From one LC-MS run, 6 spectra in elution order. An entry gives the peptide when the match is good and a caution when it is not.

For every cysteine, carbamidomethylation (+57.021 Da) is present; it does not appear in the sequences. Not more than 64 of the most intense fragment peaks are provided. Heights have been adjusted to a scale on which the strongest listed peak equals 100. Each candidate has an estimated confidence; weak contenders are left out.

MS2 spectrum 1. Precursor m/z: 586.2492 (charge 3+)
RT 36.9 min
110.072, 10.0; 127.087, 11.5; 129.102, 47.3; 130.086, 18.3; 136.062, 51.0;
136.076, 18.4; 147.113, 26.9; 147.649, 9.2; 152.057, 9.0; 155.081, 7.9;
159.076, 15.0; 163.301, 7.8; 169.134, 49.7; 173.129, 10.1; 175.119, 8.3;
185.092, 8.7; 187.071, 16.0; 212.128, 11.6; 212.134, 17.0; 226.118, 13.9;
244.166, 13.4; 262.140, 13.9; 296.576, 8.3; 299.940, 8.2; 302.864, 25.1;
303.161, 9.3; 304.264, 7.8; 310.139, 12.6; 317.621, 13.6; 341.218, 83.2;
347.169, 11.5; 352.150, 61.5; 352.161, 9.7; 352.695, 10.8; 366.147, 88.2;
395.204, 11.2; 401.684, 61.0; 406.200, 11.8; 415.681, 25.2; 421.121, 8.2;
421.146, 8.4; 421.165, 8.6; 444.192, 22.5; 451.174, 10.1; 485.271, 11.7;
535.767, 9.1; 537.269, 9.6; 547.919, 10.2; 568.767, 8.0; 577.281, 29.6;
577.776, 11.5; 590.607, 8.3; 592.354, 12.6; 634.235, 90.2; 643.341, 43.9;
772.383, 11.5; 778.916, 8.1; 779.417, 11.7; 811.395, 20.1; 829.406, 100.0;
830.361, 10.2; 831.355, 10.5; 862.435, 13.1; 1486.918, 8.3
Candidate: SRS[+79.9663]PGS[+79.9663]PVGEGTGSPPK (confidence 65%); S[+79.9663]RSPGS[+79.9663]PVGEGTGSPPK (confidence 25%); S[+79.9663]RS[+79.9663]PGSPVGEGTGSPPK (confidence 10%)
Localization is not certain.
Neutral mass: 1755.726 Da
Labelled peaks (best match):
int PG-CO 127.087
y1-H2O 129.102
y1-NH3 130.086
y1 147.113
int PG 155.081
int GT 159.076
int SP 185.092
int GE 187.071
y2 244.166
b6-H3PO4^2+ 317.621
y3 341.218
b7-H3PO4^2+ 366.147
y9-H2O^2+ 406.200
b8-H3PO4^2+ 415.681
int GS[+79.9663]PV 421.146
b9-H3PO4^2+ 444.192
y5 485.271
b6-H3PO4 634.235
y7 643.341
y8 772.383
y9-H2O 811.395
y9 829.406
b8-H3PO4 830.361

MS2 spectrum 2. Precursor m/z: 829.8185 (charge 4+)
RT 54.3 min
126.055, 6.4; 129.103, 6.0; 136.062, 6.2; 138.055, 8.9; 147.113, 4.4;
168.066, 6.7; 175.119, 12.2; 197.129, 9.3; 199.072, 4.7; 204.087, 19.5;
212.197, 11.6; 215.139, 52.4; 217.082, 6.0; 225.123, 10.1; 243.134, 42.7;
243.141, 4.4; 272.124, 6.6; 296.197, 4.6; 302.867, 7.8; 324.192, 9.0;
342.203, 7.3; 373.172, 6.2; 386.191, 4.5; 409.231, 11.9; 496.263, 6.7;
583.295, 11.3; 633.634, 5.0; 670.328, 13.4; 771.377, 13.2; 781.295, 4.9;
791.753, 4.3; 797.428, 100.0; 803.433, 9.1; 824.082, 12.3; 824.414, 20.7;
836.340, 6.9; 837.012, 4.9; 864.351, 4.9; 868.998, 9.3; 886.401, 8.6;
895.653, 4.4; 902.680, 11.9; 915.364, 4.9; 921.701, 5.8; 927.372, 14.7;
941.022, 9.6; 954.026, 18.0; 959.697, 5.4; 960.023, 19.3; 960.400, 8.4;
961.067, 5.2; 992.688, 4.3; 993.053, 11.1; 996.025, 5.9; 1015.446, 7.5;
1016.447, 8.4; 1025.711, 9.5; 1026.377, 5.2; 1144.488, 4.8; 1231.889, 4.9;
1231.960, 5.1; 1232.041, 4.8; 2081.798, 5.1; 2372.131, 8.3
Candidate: ELVGDTGSQEGDHEPS[+79.9663]GS[+79.9663]ETEEDTSSSPHR (confidence 25%); ELVGDTGS[+79.9663]QEGDHEPS[+79.9663]GSETEEDTSSSPHR (confidence 15%); ELVGDTGS[+79.9663]QEGDHEPSGS[+79.9663]ETEEDTSSSPHR (confidence 10%); ELVGDT[+79.9663]GSQEGDHEPS[+79.9663]GSETEEDTSSSPHR (confidence 10%)
Localization is not certain.
Neutral mass: 3315.245 Da
Labelled peaks (best match):
y1 175.119
a2 215.139
b2-H2O 225.123
b2 243.134
int VGD 272.124
b3-H2O 324.192
b3 342.203
int VGDT 373.172
y7^2+ 386.191
y3 409.231
y4 496.263
y5 583.295
y6 670.328
y7 771.377
y8 886.401
y9 1015.446
b10 1016.447
y10 1144.488

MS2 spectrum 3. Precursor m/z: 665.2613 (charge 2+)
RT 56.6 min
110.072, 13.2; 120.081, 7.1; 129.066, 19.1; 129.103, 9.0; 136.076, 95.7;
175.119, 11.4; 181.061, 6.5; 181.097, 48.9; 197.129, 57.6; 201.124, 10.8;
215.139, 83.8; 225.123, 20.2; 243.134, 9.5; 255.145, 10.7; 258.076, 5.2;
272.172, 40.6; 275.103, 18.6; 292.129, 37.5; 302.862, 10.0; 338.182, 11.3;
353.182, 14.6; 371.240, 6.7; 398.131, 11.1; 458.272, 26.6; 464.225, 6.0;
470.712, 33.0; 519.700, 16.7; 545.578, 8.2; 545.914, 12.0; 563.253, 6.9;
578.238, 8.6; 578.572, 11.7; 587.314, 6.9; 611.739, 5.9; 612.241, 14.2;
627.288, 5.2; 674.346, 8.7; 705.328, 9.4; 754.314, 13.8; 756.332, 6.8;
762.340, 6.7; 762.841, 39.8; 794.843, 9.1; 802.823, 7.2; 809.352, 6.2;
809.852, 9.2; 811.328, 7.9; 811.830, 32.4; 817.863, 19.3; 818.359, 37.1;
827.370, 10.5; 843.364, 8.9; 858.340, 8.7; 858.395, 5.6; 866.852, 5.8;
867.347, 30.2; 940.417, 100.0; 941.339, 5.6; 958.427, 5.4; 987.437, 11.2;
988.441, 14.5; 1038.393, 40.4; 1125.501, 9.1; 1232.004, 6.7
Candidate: YQPSEYGS[+79.9663]YR (confidence 95%)
Theoretical neutral mass: 1328.5074 Da; Cleavages seen: 4 of 9; Neutral mass: 1328.508 Da
Labelled peaks:
imm Y 136.076
y1 175.119
b2-NH3 275.103
b2 292.129
y2 338.182
y4-H3PO4 464.225
y8-H3PO4^2+ 470.712
y8^2+ 519.700
y5-H3PO4 627.288
y6-H3PO4 756.332
y7-H3PO4 843.364
y8-H3PO4 940.417
y7 941.339
y8 1038.393

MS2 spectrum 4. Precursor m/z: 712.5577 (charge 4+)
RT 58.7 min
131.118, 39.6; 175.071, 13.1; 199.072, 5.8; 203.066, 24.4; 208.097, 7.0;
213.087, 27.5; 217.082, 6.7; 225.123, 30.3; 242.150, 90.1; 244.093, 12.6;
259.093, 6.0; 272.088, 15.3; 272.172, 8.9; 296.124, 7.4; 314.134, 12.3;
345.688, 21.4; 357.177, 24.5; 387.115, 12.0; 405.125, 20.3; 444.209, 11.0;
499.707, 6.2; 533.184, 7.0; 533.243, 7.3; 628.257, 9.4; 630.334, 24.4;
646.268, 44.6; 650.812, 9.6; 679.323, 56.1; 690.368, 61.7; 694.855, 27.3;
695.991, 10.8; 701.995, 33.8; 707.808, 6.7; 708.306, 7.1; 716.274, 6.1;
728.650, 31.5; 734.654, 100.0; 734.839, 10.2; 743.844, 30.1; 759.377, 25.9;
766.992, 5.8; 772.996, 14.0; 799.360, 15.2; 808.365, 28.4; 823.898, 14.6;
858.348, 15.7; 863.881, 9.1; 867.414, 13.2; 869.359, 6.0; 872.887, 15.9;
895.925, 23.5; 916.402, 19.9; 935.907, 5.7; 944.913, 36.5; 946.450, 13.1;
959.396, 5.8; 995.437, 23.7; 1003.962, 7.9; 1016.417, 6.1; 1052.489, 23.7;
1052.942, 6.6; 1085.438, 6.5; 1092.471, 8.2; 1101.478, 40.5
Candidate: LQDSSDPDTGSEEEGSS[+79.9663]RLSPPHSPR (confidence 40%); LQDSSDPDTGSEEEGS[+79.9663]SRLSPPHSPR (confidence 30%); LQDSSDPDTGSEEEGSSRLS[+79.9663]PPHSPR (confidence 25%)
Localization is not certain.
Neutral mass: 2846.202 Da
Labelled peaks (best match):
int SS 175.071
int DT-H2O 199.072
int DS 203.066
int DP 213.087
int DT 217.082
b2-NH3 225.123
b2 242.150
int QD 244.093
int EE 259.093
y2 272.172
int PDT-H2O 296.124
int PDT 314.134
y6^2+ 345.688
b3 357.177
int DSSD 405.125
b4 444.209
b6-H2O 628.257
y12-H3PO4^2+ 630.334
b6 646.268
y11^2+ 650.812
y12^2+ 679.323
y6 690.368
y13-H3PO4^2+ 694.855
prec-NH3^4+ 708.306
y20^3+ 734.654
y13-H2O^2+ 734.839
y13^2+ 743.844
y21^3+ 772.996
y14-H2O^2+ 799.360
y14^2+ 808.365
y15-H3PO4^2+ 823.898
b8 858.348
y15-H2O^2+ 863.881
y16-H3PO4^2+ 867.414
y24^3+ 869.359
y15^2+ 872.887
y17-H3PO4^2+ 895.925
y16^2+ 916.402
y17-H2O^2+ 935.907
y17^2+ 944.913
y18-H3PO4^2+ 946.450
b9 959.396
y18^2+ 995.437
y19-H3PO4^2+ 1003.962
b10 1016.417
y20-H3PO4^2+ 1052.489
y19^2+ 1052.942
b11-H2O 1085.438
y20-H2O^2+ 1092.471
y20^2+ 1101.478

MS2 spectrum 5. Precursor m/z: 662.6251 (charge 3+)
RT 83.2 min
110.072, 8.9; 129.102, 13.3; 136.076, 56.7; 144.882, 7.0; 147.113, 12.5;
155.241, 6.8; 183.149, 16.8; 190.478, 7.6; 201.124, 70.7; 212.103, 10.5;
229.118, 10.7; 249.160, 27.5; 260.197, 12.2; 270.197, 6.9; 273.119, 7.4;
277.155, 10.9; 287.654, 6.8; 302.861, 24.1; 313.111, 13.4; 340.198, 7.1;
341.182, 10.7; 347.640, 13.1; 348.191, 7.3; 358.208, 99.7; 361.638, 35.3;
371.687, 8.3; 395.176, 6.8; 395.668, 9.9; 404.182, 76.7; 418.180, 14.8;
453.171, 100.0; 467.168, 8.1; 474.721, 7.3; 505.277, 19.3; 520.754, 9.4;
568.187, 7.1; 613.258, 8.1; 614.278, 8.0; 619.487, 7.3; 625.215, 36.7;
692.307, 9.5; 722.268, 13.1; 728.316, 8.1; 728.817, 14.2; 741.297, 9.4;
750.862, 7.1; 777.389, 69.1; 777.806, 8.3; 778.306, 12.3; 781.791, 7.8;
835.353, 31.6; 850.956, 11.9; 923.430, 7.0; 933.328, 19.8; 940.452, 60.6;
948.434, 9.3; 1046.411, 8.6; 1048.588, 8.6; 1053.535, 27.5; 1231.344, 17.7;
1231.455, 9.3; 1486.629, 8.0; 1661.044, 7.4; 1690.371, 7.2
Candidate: CGGHSGS[+79.9663]PILYSNAFPNK (confidence 70%); CGGHS[+79.9663]GSPILYSNAFPNK (confidence 20%)
Localization is not certain.
Neutral mass: 1984.853 Da
Labelled peaks (best match):
imm H 110.072
y1-H2O 129.102
imm Y 136.076
y1 147.113
int PN 212.103
int LY-CO 249.160
int SNA 273.119
int LY 277.155
b7-H3PO4^2+ 313.111
y3-H2O 340.198
y3-NH3 341.182
y3 358.208
b8-H3PO4^2+ 361.638
b9-H3PO4^2+ 418.180
b9^2+ 467.168
b10-H3PO4^2+ 474.721
y4 505.277
b7-H3PO4 625.215
b14-H3PO4^2+ 692.307
b8-H3PO4 722.268
b14^2+ 741.297
y7 777.389
b9-H3PO4 835.353
y8-NH3 923.430
b9 933.328
y8 940.452
b10-H3PO4 948.434
b10 1046.411
y9 1053.535

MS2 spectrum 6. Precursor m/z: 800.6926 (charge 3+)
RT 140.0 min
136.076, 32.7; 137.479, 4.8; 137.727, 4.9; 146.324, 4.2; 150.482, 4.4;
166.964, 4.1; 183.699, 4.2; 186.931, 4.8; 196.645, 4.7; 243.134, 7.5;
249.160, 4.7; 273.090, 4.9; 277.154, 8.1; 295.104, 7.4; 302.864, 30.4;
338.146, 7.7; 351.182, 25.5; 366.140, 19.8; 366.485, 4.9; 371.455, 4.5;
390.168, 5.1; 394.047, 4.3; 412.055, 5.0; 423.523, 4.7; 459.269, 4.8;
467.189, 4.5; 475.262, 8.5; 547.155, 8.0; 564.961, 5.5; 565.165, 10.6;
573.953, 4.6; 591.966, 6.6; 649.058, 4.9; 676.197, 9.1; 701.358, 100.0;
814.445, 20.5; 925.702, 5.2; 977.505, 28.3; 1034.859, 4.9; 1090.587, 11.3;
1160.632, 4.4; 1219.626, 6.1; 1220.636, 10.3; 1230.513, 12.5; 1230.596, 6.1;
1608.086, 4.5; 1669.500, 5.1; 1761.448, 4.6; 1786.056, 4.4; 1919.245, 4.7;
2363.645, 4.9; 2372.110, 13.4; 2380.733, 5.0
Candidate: [-17.0265]-QNS[+79.9663]ATESAESIEIYIPEAQTR (confidence 90%)
Theoretical neutral mass: 2399.0530 Da; Cleavages seen: 7 of 20; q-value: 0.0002; Neutral mass: 2399.056 Da
Labelled peaks:
imm Y 136.076
int IE 243.134
int IY-CO 249.160
int IY 277.154
b3-H3PO4 295.104
y6^2+ 351.182
b4-H3PO4 366.140
b5-H3PO4 467.189
y4 475.262
b5-H2O 547.155
b5 565.165
b6-H2O 676.197
y6 701.358
y7 814.445
y8 977.505
y9 1090.587
y10 1219.626

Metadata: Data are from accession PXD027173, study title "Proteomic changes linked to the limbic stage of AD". Sample organism: Homo sapiens. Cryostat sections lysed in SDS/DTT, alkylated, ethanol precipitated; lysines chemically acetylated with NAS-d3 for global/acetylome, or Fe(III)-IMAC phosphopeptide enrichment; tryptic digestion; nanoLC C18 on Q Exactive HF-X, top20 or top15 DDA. The sample: material: brain tissue, entorhinal cortex; clinical group: Alzheimer's disease (Braak stage III-IV); extract: Fe(III)-IMAC phosphopeptide enrichment. Proteolytic enzyme: trypsin. The experiment used HCD for fragmentation.